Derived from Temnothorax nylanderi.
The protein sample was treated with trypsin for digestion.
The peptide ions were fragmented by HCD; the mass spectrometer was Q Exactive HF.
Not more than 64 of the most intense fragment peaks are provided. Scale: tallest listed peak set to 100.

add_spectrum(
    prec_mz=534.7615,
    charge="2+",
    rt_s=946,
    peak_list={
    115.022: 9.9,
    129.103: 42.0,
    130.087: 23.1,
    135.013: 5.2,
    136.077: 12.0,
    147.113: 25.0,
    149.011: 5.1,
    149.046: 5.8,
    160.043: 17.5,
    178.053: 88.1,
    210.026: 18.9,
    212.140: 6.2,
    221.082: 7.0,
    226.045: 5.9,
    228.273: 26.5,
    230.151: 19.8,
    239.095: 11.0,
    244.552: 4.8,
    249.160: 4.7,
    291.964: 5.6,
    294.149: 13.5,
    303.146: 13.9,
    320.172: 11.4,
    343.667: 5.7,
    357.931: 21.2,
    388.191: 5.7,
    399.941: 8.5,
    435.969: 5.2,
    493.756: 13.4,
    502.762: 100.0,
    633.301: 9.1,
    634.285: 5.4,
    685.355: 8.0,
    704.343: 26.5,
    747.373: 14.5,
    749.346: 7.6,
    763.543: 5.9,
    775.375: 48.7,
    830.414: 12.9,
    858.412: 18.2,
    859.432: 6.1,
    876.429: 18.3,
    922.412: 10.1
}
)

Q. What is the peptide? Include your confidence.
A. YRPESAAM[Oxidation]K
Match probability: 0.99
Could also be: none

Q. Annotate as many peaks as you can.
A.
mz,ion
129.103,y1-H2O
130.087,y1-NH3
136.077,Y immonium
147.113,y1
230.151,y2-CH4SO
294.149,y2
303.146,b2-NH3
320.172,b2
343.667,b6-H2O++
388.191,b7++
502.762,p-CH4SO++
633.301,b5
634.285,y6-H2O
685.355,y7-CH4SO
704.343,b6
749.346,y7
775.375,b7
858.412,b8-CH4SO
922.412,b8

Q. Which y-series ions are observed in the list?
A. y1, y2 and y7.